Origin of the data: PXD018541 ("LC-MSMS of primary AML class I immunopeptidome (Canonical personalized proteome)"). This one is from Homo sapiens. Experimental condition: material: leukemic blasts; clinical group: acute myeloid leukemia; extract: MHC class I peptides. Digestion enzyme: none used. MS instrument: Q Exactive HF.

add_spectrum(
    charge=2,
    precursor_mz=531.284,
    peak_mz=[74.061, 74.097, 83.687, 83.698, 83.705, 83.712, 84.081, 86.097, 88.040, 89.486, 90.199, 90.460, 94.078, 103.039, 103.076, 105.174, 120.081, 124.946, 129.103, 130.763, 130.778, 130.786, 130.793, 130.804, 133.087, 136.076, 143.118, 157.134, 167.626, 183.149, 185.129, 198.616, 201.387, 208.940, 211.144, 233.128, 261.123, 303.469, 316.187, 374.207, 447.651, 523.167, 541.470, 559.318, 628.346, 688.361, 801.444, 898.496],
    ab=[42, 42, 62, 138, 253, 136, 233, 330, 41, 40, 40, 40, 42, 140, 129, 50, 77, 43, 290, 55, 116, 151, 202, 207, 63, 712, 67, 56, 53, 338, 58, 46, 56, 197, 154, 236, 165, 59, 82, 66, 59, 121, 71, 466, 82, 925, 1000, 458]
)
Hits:
#1 YPLESRPSL (very likely, 90%)
#2 PYITNVLQN (long shot, 5%)
Molecular formula: C48H76N12O15
Bonds covered: 5 of 8
Precursor neutral mass: 1060.553 Da
Order taken from the database: S5-R6, P7-L9
Interpreted peaks for the first candidate: imm L/I at 86.10; imm Y at 136.08; int PL-CO at 183.15; int PL at 211.14; a2 at 233.13; b2 at 261.12; y3 at 316.19; b3 at 374.21; y5 at 559.32; y6 at 688.36; y7 at 801.44; y8 at 898.50